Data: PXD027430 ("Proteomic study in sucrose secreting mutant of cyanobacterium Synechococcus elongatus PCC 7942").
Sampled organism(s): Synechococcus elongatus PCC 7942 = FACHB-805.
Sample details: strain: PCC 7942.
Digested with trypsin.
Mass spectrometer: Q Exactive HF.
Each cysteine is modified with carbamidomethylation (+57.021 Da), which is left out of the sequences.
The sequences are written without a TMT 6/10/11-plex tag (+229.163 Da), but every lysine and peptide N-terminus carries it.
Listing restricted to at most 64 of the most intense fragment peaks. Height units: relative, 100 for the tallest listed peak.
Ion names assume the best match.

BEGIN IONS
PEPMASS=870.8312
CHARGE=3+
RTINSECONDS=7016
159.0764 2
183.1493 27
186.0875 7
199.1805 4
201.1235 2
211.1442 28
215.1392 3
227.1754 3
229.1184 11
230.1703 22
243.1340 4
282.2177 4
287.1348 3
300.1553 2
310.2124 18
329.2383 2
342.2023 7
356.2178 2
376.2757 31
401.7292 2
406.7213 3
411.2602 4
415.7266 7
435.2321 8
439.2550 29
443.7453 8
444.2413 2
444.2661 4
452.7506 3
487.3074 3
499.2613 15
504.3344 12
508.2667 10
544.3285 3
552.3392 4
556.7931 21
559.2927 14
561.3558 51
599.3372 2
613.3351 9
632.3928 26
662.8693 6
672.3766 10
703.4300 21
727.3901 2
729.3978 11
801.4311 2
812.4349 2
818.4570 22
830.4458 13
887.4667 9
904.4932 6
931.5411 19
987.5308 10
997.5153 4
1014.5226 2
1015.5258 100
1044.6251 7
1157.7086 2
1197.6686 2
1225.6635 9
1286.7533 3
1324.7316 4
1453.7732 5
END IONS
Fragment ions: 376.2757 (y1), 504.3344 (y2), 561.3558 (y3), 632.3928 (y4), 703.4300 (y5), 818.4570 (y6), 931.5411 (y7), 1044.6251 (y8), 1157.7086 (y9), 1286.7533 (y10), 329.2383 (b1), 444.2661 (b2), 559.2927 (b3), 672.3766 (b4), 729.3978 (b5), 830.4458 (b6), 887.4667 (b7), 1015.5258 (b8), 1225.6635 (b10), 1324.7316 (b11), 1453.7732 (b12), 487.3074 (y2-NH3), 544.3285 (y3-NH3), 801.4311 (y6-NH3), 812.4349 (b6-H2O), 997.5153 (b8-H2O), 987.5308 (a8), 1197.6686 (a10), 159.0764 (internal-GT), 183.1493 (internal-PL-CO), 186.0875 (internal-GQ), 199.1805 (internal-LI-CO), 201.1235 (internal-DL-CO), 211.1442 (internal-PL), 215.1392 (internal-EL-CO), 227.1754 (internal-LI), 229.1184 (internal-DL), 243.1340 (internal-EL), 287.1348 (internal-TGQ), 300.1553 (internal-LDA), 310.2124 (internal-PLV), 342.2023 (internal-LVE), 356.2178 (internal-ELI), 439.2550 (internal-PLVE), 552.3392 (internal-PLVEL), 230.1703 (cleaved tag)
Call: VDDLGTGQPLVELILDAAGQK (confidence 50%) or VDDLGTGQPLVELIIDAAGQK (confidence 50%)